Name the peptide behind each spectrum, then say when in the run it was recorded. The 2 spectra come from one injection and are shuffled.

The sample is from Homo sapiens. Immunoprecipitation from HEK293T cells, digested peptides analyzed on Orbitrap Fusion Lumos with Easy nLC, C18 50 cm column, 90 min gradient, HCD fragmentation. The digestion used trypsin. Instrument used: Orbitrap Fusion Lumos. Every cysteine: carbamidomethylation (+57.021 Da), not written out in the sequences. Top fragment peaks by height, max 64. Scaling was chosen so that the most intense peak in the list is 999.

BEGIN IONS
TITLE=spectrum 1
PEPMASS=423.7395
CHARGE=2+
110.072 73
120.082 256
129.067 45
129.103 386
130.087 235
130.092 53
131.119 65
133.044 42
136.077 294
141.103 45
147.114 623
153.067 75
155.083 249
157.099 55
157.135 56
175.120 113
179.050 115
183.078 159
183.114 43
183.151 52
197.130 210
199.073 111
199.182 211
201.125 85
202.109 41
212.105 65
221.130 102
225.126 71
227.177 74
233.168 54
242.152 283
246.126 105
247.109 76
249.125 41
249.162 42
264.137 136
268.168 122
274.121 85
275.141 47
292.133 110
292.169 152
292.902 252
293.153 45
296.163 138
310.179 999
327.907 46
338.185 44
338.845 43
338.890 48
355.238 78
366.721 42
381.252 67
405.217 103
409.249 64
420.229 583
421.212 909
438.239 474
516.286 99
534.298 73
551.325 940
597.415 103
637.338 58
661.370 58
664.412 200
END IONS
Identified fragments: y1 147.114; y2 310.179; y3 438.239; y4 551.325; y5 664.412; b2 183.078; b3 296.163; b4 409.249; y1-H2O 129.103; y1-NH3 130.087; y2-H2O 292.169; y2-NH3 293.153; y3-H2O 420.229; y3-NH3 421.212; y4-NH3 534.298; a2 155.083; a3 268.168; a4 381.252; int(LL-CO) 199.182; int(LL) 227.177; int(LQ) 242.152; int(QY-CO) 264.137; int(QY) 292.133; int(LLQ) 355.238; int(LQY) 405.217; Imm-Y 136.077
Candidates, best first:
1) (pyro)-QALLQYK	very strong
Eluted at 63.8 min

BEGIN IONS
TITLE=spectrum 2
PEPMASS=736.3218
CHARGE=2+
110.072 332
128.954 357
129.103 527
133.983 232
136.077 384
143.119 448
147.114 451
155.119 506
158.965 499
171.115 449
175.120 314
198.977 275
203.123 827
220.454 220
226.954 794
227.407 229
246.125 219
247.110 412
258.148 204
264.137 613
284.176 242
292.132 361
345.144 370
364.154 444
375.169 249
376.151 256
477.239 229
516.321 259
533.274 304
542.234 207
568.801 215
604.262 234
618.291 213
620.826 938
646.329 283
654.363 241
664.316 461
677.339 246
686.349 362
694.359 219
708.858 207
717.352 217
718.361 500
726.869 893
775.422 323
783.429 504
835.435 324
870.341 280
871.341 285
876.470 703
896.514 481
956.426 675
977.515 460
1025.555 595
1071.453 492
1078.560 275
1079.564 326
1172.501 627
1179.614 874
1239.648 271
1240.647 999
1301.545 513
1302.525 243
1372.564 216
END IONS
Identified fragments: y1 175.120; y4 533.274; y5 664.316; y7 956.426; y8 1071.453; y9 1172.501; y10 1301.545; b2 171.115; a2 143.119; Imm-Y 136.077
Candidates, best first:
1) VAETDYEMETQR	very strong
Eluted at 35.9 min